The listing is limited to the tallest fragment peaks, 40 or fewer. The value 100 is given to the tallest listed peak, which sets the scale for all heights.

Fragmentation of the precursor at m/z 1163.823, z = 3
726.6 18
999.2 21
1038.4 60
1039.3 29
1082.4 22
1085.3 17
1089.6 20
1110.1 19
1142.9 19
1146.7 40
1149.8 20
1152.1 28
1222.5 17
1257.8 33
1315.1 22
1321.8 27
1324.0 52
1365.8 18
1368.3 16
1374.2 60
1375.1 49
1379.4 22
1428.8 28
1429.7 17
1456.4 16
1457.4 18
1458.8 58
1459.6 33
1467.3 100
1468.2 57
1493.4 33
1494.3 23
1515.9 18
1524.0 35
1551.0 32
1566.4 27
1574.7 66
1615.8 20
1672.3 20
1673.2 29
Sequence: DNLTLWTSDM[Oxidation]QGDGEEQNKEALQDVEDENQ and a sodium ion in place of a proton (+21.982 Da), position not fixed by the fragments (possible, 40%)
What each peak is:
y(17)++	999.2
y(19)++	1085.3
y(9)	1089.6
y(21)++	1222.5
b(22)++	1257.8
b(11) or b(23)++	1321.8
y(23)++	1324.0
y(24)++	1374.2
b(24)++	1379.4
b(25)++	1428.8
y(25)++	1467.3
b(26)++	1493.4
y(26)++	1524.0
b(27)++	1551.0
b(29)++	1672.3

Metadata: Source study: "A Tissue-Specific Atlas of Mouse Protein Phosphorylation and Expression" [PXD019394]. Sample from Mus musculus. Enzyme: trypsin. The spectra come from LTQ Orbitrap, and fragmentation was by CID. Fragment tolerance: 0.5 m/z.